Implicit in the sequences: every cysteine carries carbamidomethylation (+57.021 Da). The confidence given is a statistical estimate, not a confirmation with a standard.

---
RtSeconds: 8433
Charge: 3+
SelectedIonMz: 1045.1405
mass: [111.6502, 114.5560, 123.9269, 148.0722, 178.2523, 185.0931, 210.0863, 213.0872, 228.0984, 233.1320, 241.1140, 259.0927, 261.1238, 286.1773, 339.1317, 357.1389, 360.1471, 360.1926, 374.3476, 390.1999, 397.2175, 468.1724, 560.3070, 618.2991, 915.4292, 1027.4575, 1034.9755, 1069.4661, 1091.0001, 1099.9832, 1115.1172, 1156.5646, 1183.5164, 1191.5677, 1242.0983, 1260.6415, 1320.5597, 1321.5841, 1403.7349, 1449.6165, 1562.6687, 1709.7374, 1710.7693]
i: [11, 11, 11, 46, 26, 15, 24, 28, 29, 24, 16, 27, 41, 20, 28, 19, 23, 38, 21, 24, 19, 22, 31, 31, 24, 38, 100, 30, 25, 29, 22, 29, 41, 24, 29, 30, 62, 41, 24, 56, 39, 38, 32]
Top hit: GSTEEFTAIEPYVFIEHNCGYEGLNEK [90%]
Molecular formula: C139H201N33O48S | Calculated monoisotopic mass: 3132.4022 Da | Precursor mass error: -0.8 ppm | Bonds covered: 11 of 26 | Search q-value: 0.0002 | Protein: Transthyretin-like family protein (ttr-14, Q22192) | Protein positions: 72-98 | Measured neutral mass: 3132.400 Da | Order not shown by the fragments: G1-F6, A8-E10, P11-V13, C19-E22, G23-L24, N25-K27
Peak labels:
- 228.10: b3-H2O
- 259.09: internal-EE
- 261.12: internal-PY
- 286.18: internal-TAI
- 357.14: b4-H2O
- 360.19: internal-PYV
- 390.20: y3
- 560.31: y5
- 1034.98: y17^2+
- 1069.47: y9
- 1091.00: y18-NH3^2+
- 1183.52: y10
- 1191.57: y20^2+
- 1242.10: y21^2+
- 1320.56: y11
- 1449.62: y12
- 1562.67: y13
- 1709.74: y14

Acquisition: Origin (species): Caenorhabditis elegans. Recorded for this sample: material: whole body; genotype: wild type; treatment: Pseudomonas lurida MYb11; time: 12 h post L4 (young adult); medium: peptone-free medium plates. Proteolytic enzyme: trypsin. Instrument: Orbitrap Fusion Lumos, HCD.